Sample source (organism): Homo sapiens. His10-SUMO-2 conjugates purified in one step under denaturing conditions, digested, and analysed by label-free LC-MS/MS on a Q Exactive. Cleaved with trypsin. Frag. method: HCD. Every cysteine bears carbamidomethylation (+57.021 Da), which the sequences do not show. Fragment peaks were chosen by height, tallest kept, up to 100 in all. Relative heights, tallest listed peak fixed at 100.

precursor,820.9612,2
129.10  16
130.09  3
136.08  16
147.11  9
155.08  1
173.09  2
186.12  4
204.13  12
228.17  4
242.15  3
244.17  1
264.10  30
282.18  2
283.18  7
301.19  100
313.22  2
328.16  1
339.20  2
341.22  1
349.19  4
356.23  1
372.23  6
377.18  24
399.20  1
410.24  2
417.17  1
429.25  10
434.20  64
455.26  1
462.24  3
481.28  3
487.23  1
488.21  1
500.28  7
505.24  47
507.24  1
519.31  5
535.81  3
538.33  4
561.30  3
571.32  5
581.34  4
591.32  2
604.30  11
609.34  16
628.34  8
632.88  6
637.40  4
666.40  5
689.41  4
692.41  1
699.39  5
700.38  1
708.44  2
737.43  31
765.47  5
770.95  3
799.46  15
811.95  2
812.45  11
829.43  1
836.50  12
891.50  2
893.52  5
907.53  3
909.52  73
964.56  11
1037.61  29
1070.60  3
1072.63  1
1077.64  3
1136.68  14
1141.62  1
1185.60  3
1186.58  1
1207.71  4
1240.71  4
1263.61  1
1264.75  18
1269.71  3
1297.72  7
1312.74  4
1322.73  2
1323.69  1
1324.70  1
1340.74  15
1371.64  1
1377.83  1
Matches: {"(carb)-GYLGAVKPLAGAAGAPGK": "almost certain, 99%"}
Calculated monoisotopic mass: 1639.9046 Da | Precursor mass error: +2.0 ppm | Bonds covered: 16 of 17 | From protein: E3 SUMO-protein ligase CBX4 (CBX4, O00257) | Residues: 206-223 | Taxon: Homo sapiens | Observed mass: 1639.908 Da
What each peak is: y1-18 (129.10), y1-17 (130.09), Imm-Y (136.08), y1 (147.11), int(PG) (155.08), y2-18 (186.12), y2 (204.13), int(VK) (228.17), int(LGA) (242.15), b2 (264.10), int(PLA) (282.18), y3-18 (283.18), y3 (301.19), int(PLAG) (339.20), int(LGAV) (341.22), a3 (349.19), int(GAVK) (356.23), y4 (372.23), b3 (377.18), int(PLAGA) (410.24), y5 (429.25), b4 (434.20), y11^2 (455.26), int(PLAGAA) (481.28), b5-18 (487.23), y6 (500.28), b5 (505.24), y12^2 (519.31), b11^2 (535.81), y7 (571.32), b6 (604.30), y8 (628.34), y15^2 (632.88), y16^2 (689.41), y9 (699.39), y17^2 (770.95), precursor-18^2 (811.95), y11 (909.52), y12 (1037.61), b11 (1070.60), y13 (1136.68), y14 (1207.71), y15 (1264.75), b14 (1269.71), a15 (1312.74), b15-18 (1322.73), b15 (1340.74), y16 (1377.83)